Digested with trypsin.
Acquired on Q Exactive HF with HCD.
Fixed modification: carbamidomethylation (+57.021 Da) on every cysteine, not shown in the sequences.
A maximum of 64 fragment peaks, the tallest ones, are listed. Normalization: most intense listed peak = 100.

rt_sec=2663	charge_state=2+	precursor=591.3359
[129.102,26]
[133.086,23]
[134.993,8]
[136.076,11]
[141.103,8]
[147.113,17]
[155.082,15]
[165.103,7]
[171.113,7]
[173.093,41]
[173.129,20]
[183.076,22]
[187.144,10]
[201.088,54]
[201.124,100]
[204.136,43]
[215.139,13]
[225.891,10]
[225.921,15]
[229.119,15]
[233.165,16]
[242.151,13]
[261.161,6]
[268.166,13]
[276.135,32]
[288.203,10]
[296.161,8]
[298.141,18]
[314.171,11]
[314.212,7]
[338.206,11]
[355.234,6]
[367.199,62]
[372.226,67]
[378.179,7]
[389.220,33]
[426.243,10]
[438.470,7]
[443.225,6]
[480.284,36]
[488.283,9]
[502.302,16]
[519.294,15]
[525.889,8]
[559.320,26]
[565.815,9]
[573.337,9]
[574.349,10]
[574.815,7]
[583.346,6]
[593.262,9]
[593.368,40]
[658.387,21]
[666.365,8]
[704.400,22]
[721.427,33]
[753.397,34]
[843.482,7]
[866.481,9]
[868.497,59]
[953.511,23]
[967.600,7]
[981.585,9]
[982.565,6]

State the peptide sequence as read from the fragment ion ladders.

Taking the precursor at m/z 591.3359 with its charge of 2+, we get a neutral mass of 1180.657 Da.

y fragments, read from the C-terminus, starting with one water and one proton (19.018):
y1 147.113: +128.095 = K
y2 204.136: +57.023 = G
y3 367.199: +163.063 = Y
y4 480.284: +113.085 = L/I
y5 593.368: +113.084 = L/I
y6 721.427: +128.059 = Q
y7 868.497: +147.070 = F
y8 981.585: +113.088 = L/I
From the final y ion to the whole peptide (MH+): 200.08 = a gap that may be A + E (this step gives no order)

Series: b; read from: N-terminus; start: a proton (1.007):
b2 201.088: +200.081 = a gap that may be A + E (this step gives no order)
b3 314.171: +113.083 = L/I

Combined: {200.081}LFQLLYGK. These steps give only the mass of each gap. L = Leu or Ile.

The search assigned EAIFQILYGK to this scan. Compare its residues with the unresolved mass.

Gap 200.081 -> EA (200.080)
Total: 1180.649 Da calculated, 1180.657 Da from the precursor.

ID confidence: high
Assigned peaks: {"y1": 147.11, "y2": 204.14, "y3": 367.20, "y4": 480.28, "y5": 593.37, "y6": 721.43, "y7": 868.50, "y8": 981.59, "b2": 201.09, "b3": 314.17, "y1-H2O": 129.10, "y6-NH3": 704.40, "y7-NH3++": 426.24, "b2-H2O": 183.08, "b3-H2O": 296.16, "a2": 173.09, "int. QIL": 355.23, "int. IFQ": 389.22, "int. IFQI": 502.30, "imm Y": 136.08}
Likely also present: DISLSFFPGAK (2+, m/z 591.32): b2 229.12, y4 372.23, y5 519.29, y6 666.37, y7 753.40, y8 866.48, y9 953.51